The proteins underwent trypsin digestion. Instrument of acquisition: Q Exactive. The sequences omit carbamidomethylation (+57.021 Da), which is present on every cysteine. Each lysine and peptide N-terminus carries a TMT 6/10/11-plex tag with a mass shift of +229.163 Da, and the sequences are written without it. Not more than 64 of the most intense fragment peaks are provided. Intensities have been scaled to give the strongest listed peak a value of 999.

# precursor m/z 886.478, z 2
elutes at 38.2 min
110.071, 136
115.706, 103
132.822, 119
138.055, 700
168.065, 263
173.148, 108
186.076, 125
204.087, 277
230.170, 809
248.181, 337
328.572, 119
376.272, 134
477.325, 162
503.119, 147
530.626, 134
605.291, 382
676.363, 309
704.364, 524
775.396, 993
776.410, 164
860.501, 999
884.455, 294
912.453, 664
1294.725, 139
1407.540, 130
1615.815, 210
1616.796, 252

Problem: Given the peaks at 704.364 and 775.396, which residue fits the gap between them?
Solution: Between the peaks lies a gap of 71.032, matching alanine (A), for which the residue mass is 71.037.

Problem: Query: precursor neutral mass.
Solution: Using (m/z − 1.00728) × 2, the mass is 1770.941 Da.

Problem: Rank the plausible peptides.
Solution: TCNVAHPATNTK
How sure: 0.99

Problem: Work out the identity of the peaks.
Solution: 860.501 -> y(6), 775.396 -> b(5), 230.170 -> tag ion, 912.453 -> b(6), 704.364 -> b(4), 605.291 -> b(3), 676.363 -> a(4), 884.455 -> a(6), 477.325 -> y(2), 110.071 -> imm(H), 376.272 -> y(1)

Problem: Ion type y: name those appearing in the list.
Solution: y1, y2 and y6.

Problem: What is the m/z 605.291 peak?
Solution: The ion b(3) accounts for m/z 605.291: the first 3 residues (TCN), charge 1+.